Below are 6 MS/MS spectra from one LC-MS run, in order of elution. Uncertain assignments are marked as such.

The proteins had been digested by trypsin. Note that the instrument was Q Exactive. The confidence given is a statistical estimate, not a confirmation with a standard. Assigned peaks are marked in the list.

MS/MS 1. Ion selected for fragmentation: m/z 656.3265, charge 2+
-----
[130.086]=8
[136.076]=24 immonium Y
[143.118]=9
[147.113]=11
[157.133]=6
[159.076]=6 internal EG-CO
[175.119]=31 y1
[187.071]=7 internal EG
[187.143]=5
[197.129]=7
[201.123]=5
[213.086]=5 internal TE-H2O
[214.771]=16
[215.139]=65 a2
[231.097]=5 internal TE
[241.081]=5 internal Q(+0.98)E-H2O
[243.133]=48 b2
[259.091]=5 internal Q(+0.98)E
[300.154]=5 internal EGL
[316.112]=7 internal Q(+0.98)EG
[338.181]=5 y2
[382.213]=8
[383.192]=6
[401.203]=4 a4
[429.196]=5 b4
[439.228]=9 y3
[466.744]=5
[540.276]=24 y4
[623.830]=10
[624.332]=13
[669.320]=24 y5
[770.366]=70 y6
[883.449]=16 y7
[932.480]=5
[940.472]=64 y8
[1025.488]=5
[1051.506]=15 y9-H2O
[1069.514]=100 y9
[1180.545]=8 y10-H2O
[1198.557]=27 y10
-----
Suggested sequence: IQ(+0.98)EGLTETTYR
Posterior probability: 99%
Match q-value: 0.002

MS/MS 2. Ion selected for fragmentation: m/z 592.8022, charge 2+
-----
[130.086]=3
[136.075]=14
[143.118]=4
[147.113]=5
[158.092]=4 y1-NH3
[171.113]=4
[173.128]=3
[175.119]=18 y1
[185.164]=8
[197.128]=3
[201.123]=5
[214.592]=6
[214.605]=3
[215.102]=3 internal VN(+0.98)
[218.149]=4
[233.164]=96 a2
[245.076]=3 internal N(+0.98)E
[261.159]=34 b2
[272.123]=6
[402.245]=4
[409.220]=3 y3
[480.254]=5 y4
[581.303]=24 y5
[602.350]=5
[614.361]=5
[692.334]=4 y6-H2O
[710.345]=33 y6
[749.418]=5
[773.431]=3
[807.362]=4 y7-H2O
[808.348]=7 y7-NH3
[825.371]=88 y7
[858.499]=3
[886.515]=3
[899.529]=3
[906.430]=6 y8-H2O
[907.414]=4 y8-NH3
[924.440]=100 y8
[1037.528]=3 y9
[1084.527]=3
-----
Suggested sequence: FIVN(+0.98)ETASFR
Posterior probability: 99%
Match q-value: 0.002

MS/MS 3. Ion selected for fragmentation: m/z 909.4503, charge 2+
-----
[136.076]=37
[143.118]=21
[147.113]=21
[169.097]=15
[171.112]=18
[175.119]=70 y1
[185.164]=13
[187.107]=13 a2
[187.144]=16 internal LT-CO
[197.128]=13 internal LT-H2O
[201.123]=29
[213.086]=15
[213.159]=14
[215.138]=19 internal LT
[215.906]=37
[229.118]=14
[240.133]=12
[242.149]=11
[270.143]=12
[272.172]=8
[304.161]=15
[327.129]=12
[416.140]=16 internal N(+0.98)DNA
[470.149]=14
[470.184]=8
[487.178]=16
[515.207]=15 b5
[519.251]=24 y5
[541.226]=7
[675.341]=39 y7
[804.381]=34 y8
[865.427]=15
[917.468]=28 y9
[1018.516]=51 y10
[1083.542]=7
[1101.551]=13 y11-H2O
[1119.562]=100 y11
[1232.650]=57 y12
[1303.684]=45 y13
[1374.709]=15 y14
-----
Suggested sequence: VN(+0.98)DNAALTTLEGVGTADR
Posterior probability: 75%
Other possibilities: VNDN(+0.98)AALTTLEGVGTADR, 15%

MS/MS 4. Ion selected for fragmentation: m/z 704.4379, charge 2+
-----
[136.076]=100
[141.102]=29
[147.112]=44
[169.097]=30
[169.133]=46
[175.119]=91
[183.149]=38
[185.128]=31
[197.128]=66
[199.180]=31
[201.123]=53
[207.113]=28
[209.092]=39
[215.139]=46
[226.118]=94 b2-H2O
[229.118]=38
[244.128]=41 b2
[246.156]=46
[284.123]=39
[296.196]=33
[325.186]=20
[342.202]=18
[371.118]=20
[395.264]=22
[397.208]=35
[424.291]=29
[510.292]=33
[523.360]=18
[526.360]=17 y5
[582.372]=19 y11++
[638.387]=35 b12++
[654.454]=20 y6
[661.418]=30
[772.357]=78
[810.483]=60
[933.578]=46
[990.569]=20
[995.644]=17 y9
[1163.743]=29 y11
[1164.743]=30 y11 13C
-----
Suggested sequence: DKPADLIKPVVVL isolated at M+1
Posterior probability: 80%

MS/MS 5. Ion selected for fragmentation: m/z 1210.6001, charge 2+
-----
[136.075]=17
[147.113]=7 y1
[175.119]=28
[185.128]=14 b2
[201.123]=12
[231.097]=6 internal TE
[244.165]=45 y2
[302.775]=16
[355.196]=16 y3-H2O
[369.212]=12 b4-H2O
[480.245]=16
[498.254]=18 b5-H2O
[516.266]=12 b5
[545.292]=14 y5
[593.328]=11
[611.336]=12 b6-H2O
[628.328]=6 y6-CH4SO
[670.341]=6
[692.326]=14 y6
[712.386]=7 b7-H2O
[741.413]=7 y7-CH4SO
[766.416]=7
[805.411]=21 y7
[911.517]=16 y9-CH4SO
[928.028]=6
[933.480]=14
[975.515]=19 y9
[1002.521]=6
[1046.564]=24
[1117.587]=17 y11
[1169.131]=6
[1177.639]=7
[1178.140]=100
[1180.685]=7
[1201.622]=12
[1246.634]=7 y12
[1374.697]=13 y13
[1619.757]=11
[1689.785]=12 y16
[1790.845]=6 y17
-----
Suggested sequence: ALTTELTAEN(+0.98)QEAAGLIM(+15.99)TAEPK isolated at M+1
Posterior probability: 85%

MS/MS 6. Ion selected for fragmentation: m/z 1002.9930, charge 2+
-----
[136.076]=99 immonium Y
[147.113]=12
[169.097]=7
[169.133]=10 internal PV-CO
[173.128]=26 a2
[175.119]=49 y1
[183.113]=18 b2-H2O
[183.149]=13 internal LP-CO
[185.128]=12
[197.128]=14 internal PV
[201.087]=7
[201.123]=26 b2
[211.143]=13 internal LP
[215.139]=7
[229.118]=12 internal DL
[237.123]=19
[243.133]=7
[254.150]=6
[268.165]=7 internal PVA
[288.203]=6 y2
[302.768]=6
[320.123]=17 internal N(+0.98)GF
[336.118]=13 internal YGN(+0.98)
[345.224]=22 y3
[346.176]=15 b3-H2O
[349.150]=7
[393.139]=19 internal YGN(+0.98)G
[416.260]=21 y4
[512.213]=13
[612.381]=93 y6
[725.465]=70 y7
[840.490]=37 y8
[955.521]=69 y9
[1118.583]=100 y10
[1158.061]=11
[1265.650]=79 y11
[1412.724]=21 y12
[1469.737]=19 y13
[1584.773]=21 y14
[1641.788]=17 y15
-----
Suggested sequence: VTYGN(+0.98)GFFYDDLPVAGLR
Posterior probability: 99%
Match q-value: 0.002